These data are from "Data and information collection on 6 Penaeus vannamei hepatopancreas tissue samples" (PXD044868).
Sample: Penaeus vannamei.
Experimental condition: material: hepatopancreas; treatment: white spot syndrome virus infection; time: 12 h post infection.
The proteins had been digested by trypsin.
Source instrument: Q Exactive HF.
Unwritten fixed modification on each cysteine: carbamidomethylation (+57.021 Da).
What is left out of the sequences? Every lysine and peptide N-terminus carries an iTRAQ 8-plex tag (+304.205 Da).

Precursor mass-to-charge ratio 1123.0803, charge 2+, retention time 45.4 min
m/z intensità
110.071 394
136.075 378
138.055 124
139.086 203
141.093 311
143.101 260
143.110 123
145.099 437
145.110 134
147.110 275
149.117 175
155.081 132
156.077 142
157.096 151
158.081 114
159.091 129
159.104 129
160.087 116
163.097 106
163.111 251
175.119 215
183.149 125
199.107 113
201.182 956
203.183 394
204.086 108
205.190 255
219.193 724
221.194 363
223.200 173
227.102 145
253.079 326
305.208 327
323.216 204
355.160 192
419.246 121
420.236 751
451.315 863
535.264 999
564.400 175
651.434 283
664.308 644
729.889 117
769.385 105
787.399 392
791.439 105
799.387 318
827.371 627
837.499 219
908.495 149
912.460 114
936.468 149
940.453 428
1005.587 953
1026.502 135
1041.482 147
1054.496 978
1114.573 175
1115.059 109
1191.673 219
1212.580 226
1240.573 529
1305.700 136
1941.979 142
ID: DDEYLNWPAGESLK, probability 99%
Error: -2.8 ppm | Share of listed intensity explained: 49% | Bonds covered: 11 of 13 | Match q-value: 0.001 | Organism: Penaeus vannamei | Stretches of unproven order: P8-A9, G10-E11
Assigned peaks: 136.075: immonium Y; 159.091: immonium W; 355.160: int. PAGE; 420.236: b1; 451.315: y1; 535.264: b2; 564.400: y2; 651.434: y3; 664.308: b3; 791.439: y11^2; 827.371: b4; 837.499: y5; 912.460: a5; 940.453: b5; 1005.587: y7; 1026.502: a6; 1054.496: b6; 1114.573: p-NH3^2; 1191.673: y8; 1212.580: a7; 1240.573: b7; 1305.700: y9